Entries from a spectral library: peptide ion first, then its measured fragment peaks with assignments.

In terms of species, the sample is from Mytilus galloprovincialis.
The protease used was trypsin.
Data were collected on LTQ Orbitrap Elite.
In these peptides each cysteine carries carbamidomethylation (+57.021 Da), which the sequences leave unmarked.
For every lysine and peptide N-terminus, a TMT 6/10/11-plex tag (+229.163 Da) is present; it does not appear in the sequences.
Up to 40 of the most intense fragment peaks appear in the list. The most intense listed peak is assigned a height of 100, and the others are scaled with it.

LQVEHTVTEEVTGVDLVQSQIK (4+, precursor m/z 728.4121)
mz:101.071 RelativeIntensity:8 ion:imm. Q
mz:110.071 RelativeIntensity:10 ion:imm. H
mz:157.097 RelativeIntensity:7 ion:int. GV
mz:159.077 RelativeIntensity:7 ion:int. TG
mz:198.088 RelativeIntensity:6
mz:200.140 RelativeIntensity:6
mz:201.124 RelativeIntensity:9 ion:int. TV
mz:230.170 RelativeIntensity:30 ion:whole tag
mz:253.242 RelativeIntensity:22
mz:253.254 RelativeIntensity:14
mz:255.248 RelativeIntensity:20
mz:255.261 RelativeIntensity:21
mz:257.267 RelativeIntensity:23
mz:259.274 RelativeIntensity:27
mz:272.124 RelativeIntensity:9 ion:int. GVD
mz:373.172 RelativeIntensity:12 ion:int. TGVD
mz:376.275 RelativeIntensity:71 ion:y_1
mz:418.746 RelativeIntensity:10 ion:b_5^2+
mz:431.190 RelativeIntensity:7
mz:471.315 RelativeIntensity:7 ion:b_2
mz:489.360 RelativeIntensity:45 ion:y_2
mz:569.830 RelativeIntensity:9
mz:600.394 RelativeIntensity:10 ion:y_3-17
mz:617.418 RelativeIntensity:18 ion:y_3
mz:633.849 RelativeIntensity:15 ion:b_9^2+
mz:699.425 RelativeIntensity:41 ion:b_4
mz:704.450 RelativeIntensity:59 ion:y_4
mz:815.487 RelativeIntensity:13 ion:y_5-17
mz:832.509 RelativeIntensity:40 ion:y_5
mz:836.484 RelativeIntensity:15 ion:b_5
mz:919.524 RelativeIntensity:12 ion:b_6-18
mz:931.575 RelativeIntensity:6 ion:y_6
mz:937.530 RelativeIntensity:43 ion:b_6
mz:1018.589 RelativeIntensity:9 ion:b_7-18
mz:1036.596 RelativeIntensity:36 ion:b_7
mz:1119.633 RelativeIntensity:13 ion:b_8-18
mz:1248.678 RelativeIntensity:19 ion:b_9-18
mz:1395.730 RelativeIntensity:100 ion:b_10
mz:1494.803 RelativeIntensity:30 ion:b_11
mz:1596.848 RelativeIntensity:18
Confidence in the match: very strong, 99%

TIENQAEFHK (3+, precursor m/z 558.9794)
mz:101.071 RelativeIntensity:9 ion:imm. Q
mz:102.055 RelativeIntensity:11 ion:imm. E
mz:110.071 RelativeIntensity:25 ion:imm. H
mz:120.081 RelativeIntensity:13 ion:imm. F
mz:188.160 RelativeIntensity:7
mz:226.083 RelativeIntensity:8
mz:230.170 RelativeIntensity:100 ion:whole tag
mz:251.248 RelativeIntensity:58
mz:255.249 RelativeIntensity:53
mz:255.261 RelativeIntensity:52
mz:257.255 RelativeIntensity:67
mz:257.268 RelativeIntensity:52
mz:259.262 RelativeIntensity:81
mz:259.275 RelativeIntensity:55
mz:261.269 RelativeIntensity:67
mz:288.204 RelativeIntensity:8
mz:315.260 RelativeIntensity:12
mz:331.219 RelativeIntensity:25 ion:b_1
mz:343.255 RelativeIntensity:9
mz:351.311 RelativeIntensity:6
mz:359.213 RelativeIntensity:31
mz:376.276 RelativeIntensity:58 ion:y_1
mz:444.302 RelativeIntensity:40 ion:b_2
mz:472.298 RelativeIntensity:23
mz:513.333 RelativeIntensity:40 ion:y_2
mz:515.341 RelativeIntensity:8
mz:531.335 RelativeIntensity:15
mz:545.350 RelativeIntensity:11 ion:a_3
mz:573.345 RelativeIntensity:41 ion:b_3
mz:602.372 RelativeIntensity:11
mz:630.367 RelativeIntensity:11
mz:645.458 RelativeIntensity:21
mz:659.395 RelativeIntensity:7 ion:a_4
mz:660.402 RelativeIntensity:12 ion:y_3
mz:687.388 RelativeIntensity:29 ion:b_4
mz:704.416 RelativeIntensity:10
mz:815.445 RelativeIntensity:12 ion:b_5
mz:959.574 RelativeIntensity:18
mz:1333.708 RelativeIntensity:6
mz:1518.838 RelativeIntensity:7
Confidence in the match: very strong, 99%

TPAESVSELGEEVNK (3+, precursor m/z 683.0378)
mz:102.054 RelativeIntensity:24 ion:imm. E
mz:159.076 RelativeIntensity:10 ion:int. GE-28
mz:159.113 RelativeIntensity:9
mz:187.071 RelativeIntensity:9 ion:int. GE
mz:199.071 RelativeIntensity:11 ion:int. ES-18
mz:217.082 RelativeIntensity:21 ion:int. ES
mz:230.171 RelativeIntensity:75 ion:whole tag
mz:253.241 RelativeIntensity:14
mz:255.248 RelativeIntensity:11
mz:256.129 RelativeIntensity:15
mz:257.255 RelativeIntensity:54
mz:257.268 RelativeIntensity:47
mz:259.262 RelativeIntensity:52
mz:259.274 RelativeIntensity:61
mz:298.140 RelativeIntensity:10 ion:int. PAE
mz:303.223 RelativeIntensity:12 ion:a_1
mz:331.218 RelativeIntensity:41 ion:b_1
mz:376.277 RelativeIntensity:35 ion:y_1
mz:471.312 RelativeIntensity:9 ion:a_3
mz:490.320 RelativeIntensity:86 ion:y_2
mz:499.309 RelativeIntensity:30 ion:b_3
mz:589.389 RelativeIntensity:33 ion:y_3
mz:600.354 RelativeIntensity:15 ion:a_4
mz:628.353 RelativeIntensity:85 ion:b_4
mz:697.373 RelativeIntensity:37 ion:b_5-18
mz:715.383 RelativeIntensity:100 ion:b_5
mz:718.435 RelativeIntensity:22 ion:y_4
mz:786.452 RelativeIntensity:11 ion:a_6
mz:814.450 RelativeIntensity:14 ion:b_6
mz:883.468 RelativeIntensity:23 ion:b_7-18
mz:901.476 RelativeIntensity:13 ion:b_7
mz:904.498 RelativeIntensity:30 ion:y_6
mz:1002.529 RelativeIntensity:10 ion:a_8
mz:1012.515 RelativeIntensity:11 ion:b_8-18
mz:1030.524 RelativeIntensity:54 ion:b_8
mz:1363.159 RelativeIntensity:9
mz:1591.887 RelativeIntensity:11
mz:1627.429 RelativeIntensity:10
mz:1756.649 RelativeIntensity:10
mz:1868.274 RelativeIntensity:9
Confidence in the match: very strong, 99%

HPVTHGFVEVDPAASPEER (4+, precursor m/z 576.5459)
mz:110.071 RelativeIntensity:42 ion:imm. H
mz:120.081 RelativeIntensity:15 ion:imm. F
mz:141.102 RelativeIntensity:14 ion:int. PA-28
mz:169.097 RelativeIntensity:14 ion:int. PA
mz:175.119 RelativeIntensity:36 ion:y_1
mz:227.103 RelativeIntensity:12 ion:int. PE
mz:230.170 RelativeIntensity:79 ion:whole tag
mz:253.241 RelativeIntensity:37
mz:253.254 RelativeIntensity:37
mz:257.255 RelativeIntensity:40
mz:257.268 RelativeIntensity:37
mz:259.262 RelativeIntensity:41
mz:259.275 RelativeIntensity:38
mz:261.268 RelativeIntensity:48
mz:304.162 RelativeIntensity:34 ion:y_2
mz:339.234 RelativeIntensity:13 ion:a_1
mz:367.229 RelativeIntensity:56 ion:b_1
mz:376.275 RelativeIntensity:26
mz:433.204 RelativeIntensity:14 ion:y_3
mz:513.231 RelativeIntensity:20 ion:y_4-17
mz:530.257 RelativeIntensity:39 ion:y_4
mz:563.350 RelativeIntensity:28 ion:b_3
mz:617.288 RelativeIntensity:28 ion:y_5
mz:646.390 RelativeIntensity:14 ion:b_4-18
mz:664.397 RelativeIntensity:45 ion:b_4
mz:670.318 RelativeIntensity:15 ion:y_6-18
mz:688.326 RelativeIntensity:66 ion:y_6
mz:741.355 RelativeIntensity:16 ion:y_7-18
mz:759.363 RelativeIntensity:29 ion:y_7
mz:773.461 RelativeIntensity:21 ion:a_5
mz:801.452 RelativeIntensity:20 ion:b_5
mz:840.466 RelativeIntensity:12 ion:b_6-18
mz:856.413 RelativeIntensity:21 ion:y_8
mz:858.477 RelativeIntensity:100 ion:b_6
mz:977.552 RelativeIntensity:56 ion:a_7
mz:1005.542 RelativeIntensity:59 ion:b_7
mz:1076.616 RelativeIntensity:18 ion:a_8
mz:1104.615 RelativeIntensity:33 ion:b_8
mz:1233.656 RelativeIntensity:35 ion:b_9
mz:1447.750 RelativeIntensity:24 ion:b_11
Confidence in the match: very strong, 99%

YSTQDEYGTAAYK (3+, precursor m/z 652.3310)
mz:110.070 RelativeIntensity:7
mz:120.080 RelativeIntensity:10
mz:136.075 RelativeIntensity:100 ion:imm. Y
mz:173.149 RelativeIntensity:7
mz:176.159 RelativeIntensity:7
mz:184.107 RelativeIntensity:9
mz:212.102 RelativeIntensity:11
mz:230.170 RelativeIntensity:69 ion:whole tag
mz:248.180 RelativeIntensity:7
mz:251.247 RelativeIntensity:60
mz:253.242 RelativeIntensity:48
mz:253.254 RelativeIntensity:68
mz:257.254 RelativeIntensity:68
mz:257.267 RelativeIntensity:49
mz:259.261 RelativeIntensity:57
mz:259.274 RelativeIntensity:58
mz:261.268 RelativeIntensity:70
mz:304.129 RelativeIntensity:7
mz:376.275 RelativeIntensity:56 ion:y_1
mz:393.233 RelativeIntensity:13 ion:b_1
mz:480.266 RelativeIntensity:19 ion:b_2
mz:539.338 RelativeIntensity:41 ion:y_2
mz:563.301 RelativeIntensity:12 ion:b_3-18
mz:581.312 RelativeIntensity:18 ion:b_3
mz:610.376 RelativeIntensity:36 ion:y_3
mz:681.409 RelativeIntensity:12 ion:y_4
mz:703.346 RelativeIntensity:7
mz:709.368 RelativeIntensity:16 ion:b_4
mz:805.891 RelativeIntensity:8
mz:824.398 RelativeIntensity:71 ion:b_5
mz:925.440 RelativeIntensity:12 ion:a_6
mz:953.440 RelativeIntensity:51 ion:b_6
mz:1145.630 RelativeIntensity:8
mz:1265.903 RelativeIntensity:7
mz:1337.106 RelativeIntensity:7
mz:1375.377 RelativeIntensity:7
mz:1435.879 RelativeIntensity:7
mz:1526.085 RelativeIntensity:7
mz:1647.933 RelativeIntensity:7
mz:1831.483 RelativeIntensity:7
Confidence in the match: very strong, 99%

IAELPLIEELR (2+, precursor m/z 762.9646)
mz:158.093 RelativeIntensity:9 ion:y_1-17
mz:175.119 RelativeIntensity:39 ion:y_1
mz:183.149 RelativeIntensity:19 ion:int. LP-28
mz:211.144 RelativeIntensity:29 ion:int. LP
mz:230.170 RelativeIntensity:97 ion:whole tag
mz:243.134 RelativeIntensity:9 ion:int. EL
mz:251.248 RelativeIntensity:41
mz:253.255 RelativeIntensity:100
mz:257.255 RelativeIntensity:26
mz:257.268 RelativeIntensity:30
mz:259.262 RelativeIntensity:33
mz:259.274 RelativeIntensity:33
mz:261.269 RelativeIntensity:37
mz:271.177 RelativeIntensity:10 ion:y_2-17
mz:288.203 RelativeIntensity:39 ion:y_2
mz:314.171 RelativeIntensity:8 ion:int. AEL
mz:315.259 RelativeIntensity:32 ion:a_1
mz:324.228 RelativeIntensity:16 ion:int. LPL
mz:343.255 RelativeIntensity:28 ion:b_1
mz:372.176 RelativeIntensity:8 ion:int. IEE
mz:414.291 RelativeIntensity:18 ion:b_2
mz:417.246 RelativeIntensity:18 ion:y_3
mz:453.270 RelativeIntensity:13 ion:int. ELPL
mz:515.339 RelativeIntensity:20 ion:a_3
mz:543.334 RelativeIntensity:70 ion:b_3
mz:582.315 RelativeIntensity:10 ion:int. PLIEE
mz:628.423 RelativeIntensity:8 ion:a_4
mz:656.418 RelativeIntensity:65 ion:b_4
mz:753.471 RelativeIntensity:13 ion:b_5
mz:866.555 RelativeIntensity:29 ion:b_6
mz:869.508 RelativeIntensity:35 ion:y_7
mz:982.593 RelativeIntensity:20 ion:y_8
mz:1111.636 RelativeIntensity:9 ion:y_9
mz:1182.673 RelativeIntensity:42 ion:y_10
mz:1295.759 RelativeIntensity:8
mz:1366.796 RelativeIntensity:13
mz:1367.795 RelativeIntensity:48
mz:1370.799 RelativeIntensity:62
mz:1524.915 RelativeIntensity:9 ion:p
mz:1549.741 RelativeIntensity:8
Confidence in the match: very strong, 99%